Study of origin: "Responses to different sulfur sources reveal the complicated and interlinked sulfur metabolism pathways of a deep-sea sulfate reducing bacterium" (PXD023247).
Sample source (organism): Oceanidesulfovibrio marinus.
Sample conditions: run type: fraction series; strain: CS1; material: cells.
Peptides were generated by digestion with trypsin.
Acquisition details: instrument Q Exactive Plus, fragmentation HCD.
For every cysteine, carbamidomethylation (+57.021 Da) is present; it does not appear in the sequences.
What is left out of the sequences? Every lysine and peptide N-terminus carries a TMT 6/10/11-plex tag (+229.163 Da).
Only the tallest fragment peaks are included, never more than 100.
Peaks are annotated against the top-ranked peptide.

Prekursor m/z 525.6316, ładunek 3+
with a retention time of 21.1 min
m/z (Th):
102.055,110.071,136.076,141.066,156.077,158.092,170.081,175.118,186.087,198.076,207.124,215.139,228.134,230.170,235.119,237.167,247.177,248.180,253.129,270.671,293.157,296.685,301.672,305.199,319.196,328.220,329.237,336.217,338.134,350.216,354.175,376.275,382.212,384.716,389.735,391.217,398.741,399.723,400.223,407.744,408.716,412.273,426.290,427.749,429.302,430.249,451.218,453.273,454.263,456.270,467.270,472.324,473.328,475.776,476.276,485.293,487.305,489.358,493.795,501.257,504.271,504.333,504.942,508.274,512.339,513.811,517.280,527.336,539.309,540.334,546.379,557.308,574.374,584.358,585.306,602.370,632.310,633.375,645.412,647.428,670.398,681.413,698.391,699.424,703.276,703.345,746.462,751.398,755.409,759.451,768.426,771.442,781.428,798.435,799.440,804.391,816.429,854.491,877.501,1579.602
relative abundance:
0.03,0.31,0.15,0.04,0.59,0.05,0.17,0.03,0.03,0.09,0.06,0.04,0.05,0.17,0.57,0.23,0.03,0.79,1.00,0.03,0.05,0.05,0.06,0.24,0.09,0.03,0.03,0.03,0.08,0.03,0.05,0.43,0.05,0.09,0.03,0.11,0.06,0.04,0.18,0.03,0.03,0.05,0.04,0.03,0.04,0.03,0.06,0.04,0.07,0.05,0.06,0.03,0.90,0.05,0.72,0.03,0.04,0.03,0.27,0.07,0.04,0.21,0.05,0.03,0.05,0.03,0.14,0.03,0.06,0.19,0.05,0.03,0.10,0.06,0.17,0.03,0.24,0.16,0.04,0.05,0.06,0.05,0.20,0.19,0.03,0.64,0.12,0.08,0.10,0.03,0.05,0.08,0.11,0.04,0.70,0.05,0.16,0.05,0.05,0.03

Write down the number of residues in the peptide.
The peptide has 11 residues.

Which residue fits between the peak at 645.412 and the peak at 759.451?
A difference of 114.039 is observed; it matches asparagine (N), residue mass 114.043.

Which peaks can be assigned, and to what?
y1 +K (376.275), y2 +P (473.328), y2++ (237.167), y3 +T (574.374), y4 +A (645.412), y5 +N (759.451), b2 +AE (430.249), b3 +S (517.280), b4 +D (632.310), b5 +A (703.345), b6 +I (816.429), E immonium (102.055), intact tag (230.170)

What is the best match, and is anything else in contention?
AESDAINATPK
Confidence: 99%

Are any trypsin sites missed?
No missed cleavages.

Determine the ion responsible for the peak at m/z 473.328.
The identity of the m/z 473.328 peak is y2: the last 2 residues (PK), charge 1+.

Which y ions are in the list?
y1, y2, y3, y4 and y5.